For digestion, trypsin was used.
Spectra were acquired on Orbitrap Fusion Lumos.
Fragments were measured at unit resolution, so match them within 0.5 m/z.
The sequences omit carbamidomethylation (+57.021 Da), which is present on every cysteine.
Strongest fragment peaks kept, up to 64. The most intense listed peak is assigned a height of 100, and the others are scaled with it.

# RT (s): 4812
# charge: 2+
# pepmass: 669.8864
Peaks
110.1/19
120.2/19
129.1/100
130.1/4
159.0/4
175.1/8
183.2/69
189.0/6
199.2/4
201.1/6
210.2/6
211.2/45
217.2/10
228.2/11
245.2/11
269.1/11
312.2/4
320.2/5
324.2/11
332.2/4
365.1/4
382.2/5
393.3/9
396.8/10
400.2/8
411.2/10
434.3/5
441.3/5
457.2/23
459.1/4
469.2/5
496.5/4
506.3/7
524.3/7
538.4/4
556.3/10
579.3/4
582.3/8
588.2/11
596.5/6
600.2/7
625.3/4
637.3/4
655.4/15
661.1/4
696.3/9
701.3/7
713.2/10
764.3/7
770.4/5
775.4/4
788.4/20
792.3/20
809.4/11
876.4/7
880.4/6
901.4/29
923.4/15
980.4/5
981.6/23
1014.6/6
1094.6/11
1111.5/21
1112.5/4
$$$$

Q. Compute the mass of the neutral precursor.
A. Multiplying (m/z − 1.00728) by 2 gives a neutral mass of 1337.758 Da.

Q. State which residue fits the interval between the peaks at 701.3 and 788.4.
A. A gap of 87.1 fits serine (S), residue mass 87.0.

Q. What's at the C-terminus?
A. Leucine or isoleucine, written L/I.

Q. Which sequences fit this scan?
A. KVPIISLMHMGL
Confidence: 99%

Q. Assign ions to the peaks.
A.
211.2  b2-NH3
901.4  y8
457.2  y4
1111.5  y10
788.4  y7
110.1  imm(H)
588.2  y5
228.2  b2
556.3  y10 2+
701.3  y6
1014.6  y9
210.2  b2-H2O
189.0  y2
320.2  y3
770.4  y7-H2O
1112.5  y10 M+1

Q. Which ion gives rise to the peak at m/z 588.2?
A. m/z 588.2 is identified as y5, representing the last 5 residues (MHMGL), charge 1+.

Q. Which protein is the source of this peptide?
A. Uncharacterized protein (SPN3US_0184, G5DES7), residues 155 to 166.

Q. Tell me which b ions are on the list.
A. b2.